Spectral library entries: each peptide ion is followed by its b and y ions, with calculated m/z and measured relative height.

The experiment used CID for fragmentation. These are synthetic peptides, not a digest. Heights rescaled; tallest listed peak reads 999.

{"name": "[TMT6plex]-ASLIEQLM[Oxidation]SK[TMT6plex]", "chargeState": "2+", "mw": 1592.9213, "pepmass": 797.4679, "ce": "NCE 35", "m_z": [301.207, 376.276, 388.239, 463.308, 501.323, 610.343, 614.407, 723.427, 743.450, 851.486, 871.509, 980.528, 984.593, 1093.612, 1293.729], "I": [200, 400, 200, 400, 599, 200, 599, 400, 999, 200, 400, 400, 400, 400, 200], "annotation": ["b(1)", "y(1)", "b(2)", "y(2)", "b(3)", "y(3)", "b(4)", "y(4)", "b(5)", "y(5)", "b(6)", "y(6)", "b(7)", "y(7)", "y(9)"]}

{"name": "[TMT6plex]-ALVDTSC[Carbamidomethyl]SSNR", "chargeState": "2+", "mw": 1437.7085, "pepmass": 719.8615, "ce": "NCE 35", "m_z": [289.162, 301.207, 376.194, 414.291, 463.226, 513.360, 623.257, 628.387, 710.289, 729.434, 811.336, 816.466, 926.363, 976.497, 1025.432, 1063.529, 1138.516, 1150.561, 1264.604], "I": [10, 170, 30, 240, 30, 160, 40, 959, 150, 50, 999, 80, 220, 60, 190, 40, 180, 30, 70], "annotation": ["y(2)", "b(1)", "y(3)", "b(2)", "y(4)", "b(3)", "y(5)", "b(4)", "y(6)", "b(5)", "y(7)", "b(6)", "y(8)", "b(7)", "y(9)", "b(8)", "y(10)", "b(9)", "b(10)"]}

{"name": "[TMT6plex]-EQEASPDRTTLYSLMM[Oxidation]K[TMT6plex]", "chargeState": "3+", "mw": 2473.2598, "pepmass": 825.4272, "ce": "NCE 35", "m_z": [376.276, 616.314, 687.351, 729.375, 744.909, 767.436, 774.383, 802.423, 810.907, 854.468, 929.984, 976.485, 986.463, 1017.531], "I": [500, 500, 250, 250, 999, 250, 999, 500, 749, 500, 500, 500, 749, 250], "annotation": ["y(1)", "b(3)", "b(4)", "b(11)^2+", "y(10)^2+", "y(4)", "b(5)", "y(11)^2+", "b(12)^2+", "y(5)", "y(14)^2+", "b(15)^2+", "b(7)", "y(6)"]}

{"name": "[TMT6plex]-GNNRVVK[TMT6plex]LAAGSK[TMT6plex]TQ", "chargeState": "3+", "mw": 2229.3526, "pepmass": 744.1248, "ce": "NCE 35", "m_z": [248.124, 336.193, 401.235, 502.801, 515.278, 605.382, 613.890, 670.432, 671.379, 681.429, 692.414, 705.951, 730.964, 749.435, 769.980, 770.447, 780.498, 813.496, 820.473, 858.548, 869.515, 891.510, 915.570, 972.591, 992.125, 1004.594, 1042.649, 1226.773, 1339.857, 1361.852, 1410.895, 1481.932], "I": [25, 37, 25, 50, 50, 362, 425, 887, 325, 250, 999, 912, 112, 312, 162, 162, 150, 137, 525, 87, 112, 350, 100, 100, 200, 175, 62, 25, 25, 25, 37, 25], "annotation": ["y(2)", "b(4)^2+", "b(2)", "y(8)^2+", "b(3)", "y(3)", "b(7)^2+", "b(8)^2+", "b(4)", "y(9)^2+", "y(4)", "b(9)^2+", "y(10)^2+", "y(5)", "b(11)^2+", "b(5)", "y(11)^2+", "b(12)^2+", "y(6)", "y(12)^2+", "b(6)", "y(7)", "y(13)^2+", "y(14)^2+", "b(13)^2+", "y(8)", "b(14)^2+", "b(7)", "b(8)", "y(9)", "b(9)", "b(10)"]}

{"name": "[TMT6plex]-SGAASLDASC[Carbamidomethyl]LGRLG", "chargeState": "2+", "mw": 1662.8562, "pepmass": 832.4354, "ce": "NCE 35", "m_z": [317.202, 345.224, 374.224, 402.246, 417.219, 445.261, 515.330, 516.298, 531.274, 603.330, 610.309, 645.827, 674.338, 675.361, 716.414, 738.377, 762.393, 794.919, 833.430, 902.478, 948.457, 989.510, 1061.541, 1148.573, 1149.541, 1219.610, 1262.625, 1290.647, 1319.646, 1347.669], "I": [39, 26, 65, 91, 91, 324, 65, 169, 532, 285, 26, 182, 52, 91, 169, 324, 156, 999, 26, 104, 117, 65, 65, 130, 117, 143, 39, 26, 39, 65], "annotation": ["b(1)", "y(3)", "b(2)", "y(4)", "y(8)^2+", "b(3)", "y(5)", "b(4)", "y(10)^2+", "b(5)", "y(12)^2+", "y(13)^2+", "y(14)^2+", "y(6)", "b(6)", "b(13)^2+", "y(7)", "b(14)^2+", "y(8)", "b(8)", "y(9)", "b(9)", "y(10)", "y(11)", "b(10)", "y(12)", "b(11)", "y(13)", "b(12)", "y(14)"]}

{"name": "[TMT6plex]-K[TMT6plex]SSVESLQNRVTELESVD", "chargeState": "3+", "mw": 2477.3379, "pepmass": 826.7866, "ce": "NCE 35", "m_z": [381.250, 430.784, 495.305, 538.821, 581.291, 587.428, 595.363, 659.393, 716.414, 745.378, 761.492, 794.465, 843.999, 894.523, 959.044, 989.603, 1015.586, 1047.532, 1080.107, 1123.623, 1161.575], "I": [26, 26, 128, 77, 51, 51, 77, 128, 51, 51, 26, 359, 128, 231, 538, 26, 589, 26, 999, 666, 128], "annotation": ["b(3)^2+", "b(4)^2+", "b(5)^2+", "b(6)^2+", "y(10)^2+", "b(1)", "b(7)^2+", "b(8)^2+", "b(9)^2+", "y(13)^2+", "b(3)", "b(10)^2+", "b(11)^2+", "b(12)^2+", "b(13)^2+", "b(5)", "b(14)^2+", "y(9)", "b(15)^2+", "b(16)^2+", "y(10)"]}